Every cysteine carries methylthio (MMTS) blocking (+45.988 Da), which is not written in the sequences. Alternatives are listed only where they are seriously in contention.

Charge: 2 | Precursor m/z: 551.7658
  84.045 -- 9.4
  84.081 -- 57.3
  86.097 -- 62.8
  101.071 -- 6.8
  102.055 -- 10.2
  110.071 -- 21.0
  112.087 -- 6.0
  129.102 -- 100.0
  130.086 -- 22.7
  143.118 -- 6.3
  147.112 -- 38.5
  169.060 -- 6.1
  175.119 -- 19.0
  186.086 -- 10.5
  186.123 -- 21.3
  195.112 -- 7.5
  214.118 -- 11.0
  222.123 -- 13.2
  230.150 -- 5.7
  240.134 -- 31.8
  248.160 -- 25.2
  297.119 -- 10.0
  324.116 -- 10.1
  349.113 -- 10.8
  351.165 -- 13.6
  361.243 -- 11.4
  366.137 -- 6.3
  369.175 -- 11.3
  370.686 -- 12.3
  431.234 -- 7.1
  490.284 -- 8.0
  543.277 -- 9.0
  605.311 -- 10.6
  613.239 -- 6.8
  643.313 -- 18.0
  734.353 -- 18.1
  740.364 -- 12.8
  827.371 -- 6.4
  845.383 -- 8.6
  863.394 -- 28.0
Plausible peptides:
* (pyro)-QKEEDELTK | 99%
Modified residues: cyclisation to pyroglutamate on the N-terminus; Formula: C46H75N11O20; Explained intensity: 70%; Bonds covered: 7 of 8; Protein match: Binder of USO1 and GRH1 protein 1 (BUG1, Q12191); Taxon: Saccharomyces cerevisiae; Order not shown by the fragments: Q1-K2
Annotation: {"129.102": "y1-H2O", "86.097": "immonium L/I", "84.081": "immonium K-NH3", "147.112": "y1", "240.134": "b2", "863.394": "y7", "248.160": "y2", "130.086": "y1-NH3", "734.353": "y6", "351.165": "b3-H2O", "222.123": "b2-H2O", "361.243": "y3", "369.175": "b3", "605.311": "y5", "102.055": "immonium E", "84.045": "a1", "845.383": "y7-H2O", "490.284": "y4", "101.071": "immonium Q", "613.239": "b5", "230.150": "y2-H2O"}

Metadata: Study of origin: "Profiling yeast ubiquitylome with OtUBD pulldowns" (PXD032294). Organism of origin: Saccharomyces cerevisiae. Experimental condition: material: whole cell lysate, affinity pulldown eluate; medium: YPD; time: mid-exponential phase. The peptides result from digestion with trypsin. These spectra were measured on Q Exactive.